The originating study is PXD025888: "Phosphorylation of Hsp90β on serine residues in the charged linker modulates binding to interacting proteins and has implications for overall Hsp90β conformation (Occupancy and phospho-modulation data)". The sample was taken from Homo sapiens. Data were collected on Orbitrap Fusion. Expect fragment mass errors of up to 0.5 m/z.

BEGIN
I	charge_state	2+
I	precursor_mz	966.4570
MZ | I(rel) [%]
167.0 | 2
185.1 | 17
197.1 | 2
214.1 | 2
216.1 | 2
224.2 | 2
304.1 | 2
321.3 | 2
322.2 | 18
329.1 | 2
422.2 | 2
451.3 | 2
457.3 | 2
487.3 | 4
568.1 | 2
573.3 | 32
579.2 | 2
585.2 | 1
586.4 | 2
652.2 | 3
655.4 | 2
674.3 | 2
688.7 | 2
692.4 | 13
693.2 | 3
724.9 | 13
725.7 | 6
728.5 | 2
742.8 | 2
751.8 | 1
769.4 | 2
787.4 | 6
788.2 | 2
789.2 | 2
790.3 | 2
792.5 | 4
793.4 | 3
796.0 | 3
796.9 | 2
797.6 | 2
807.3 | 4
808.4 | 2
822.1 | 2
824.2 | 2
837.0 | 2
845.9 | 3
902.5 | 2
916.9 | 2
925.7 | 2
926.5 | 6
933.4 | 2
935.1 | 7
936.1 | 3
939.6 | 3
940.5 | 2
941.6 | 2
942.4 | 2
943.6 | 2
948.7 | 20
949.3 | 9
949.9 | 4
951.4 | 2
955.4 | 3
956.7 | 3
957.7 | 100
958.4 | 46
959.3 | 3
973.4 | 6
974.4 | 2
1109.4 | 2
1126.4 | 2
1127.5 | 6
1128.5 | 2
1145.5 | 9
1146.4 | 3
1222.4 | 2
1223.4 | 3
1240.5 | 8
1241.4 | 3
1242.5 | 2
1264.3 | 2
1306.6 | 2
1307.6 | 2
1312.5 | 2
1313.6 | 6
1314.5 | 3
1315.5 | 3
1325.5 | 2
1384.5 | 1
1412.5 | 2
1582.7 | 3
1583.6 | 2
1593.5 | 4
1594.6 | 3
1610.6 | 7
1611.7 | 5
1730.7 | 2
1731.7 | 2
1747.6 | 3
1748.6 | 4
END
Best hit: QLSQQSDGDR(+10.01)DLQEHR(+10.01) (prob. 99%)
Mods: a heavy SILAC label on R10 and a heavy SILAC label on R16; Formula: C63[13C]12H122N20[15N]8O31; Mass error: -0.1 ppm; Share of listed intensity explained: 61%; From protein: Exocyst complex component 8 (EXOC8, Q8IYI6); Protein positions: 30-45; Measured neutral mass: 1930.899 Da; Order taken from the database: S3-D7, G8-D9, Q13-E14
Fragment ions: 957.7 [parent-18^2+] | 958.4 [parent-17^2+] | 573.3 [y(9)^2+] | 322.2 [y(2)] | 185.1 [y(1)] | 692.4 [y(5)] | 1145.5 [y(9)] | 1240.5 [b(11)] | 1610.6 [b(14)] | 973.4 [y(7)] | 787.4 [b(7)] | 1127.5 [y(9)-18] | 1611.7 [b(14) isotope] | 1748.6 [b(15) isotope] | 807.3 [y(6)] | 1241.4 [b(11) isotope] | 1747.6 [b(15)] | 955.4 [y(7)-18] | 1146.4 [y(9) isotope] | 1223.4 [b(11)-17] | 693.2 [y(5) isotope] | 845.9 [y(14)^2+] | 1582.7 [a(14)] | 214.1 [a(2)] | 304.1 [y(2)-18] | 902.5 [y(15)^2+] | 769.4 [b(7)-18] | 808.4 [y(6) isotope] | 974.4 [y(7) isotope] | 579.2 [y(4)] | 788.2 [b(7) isotope]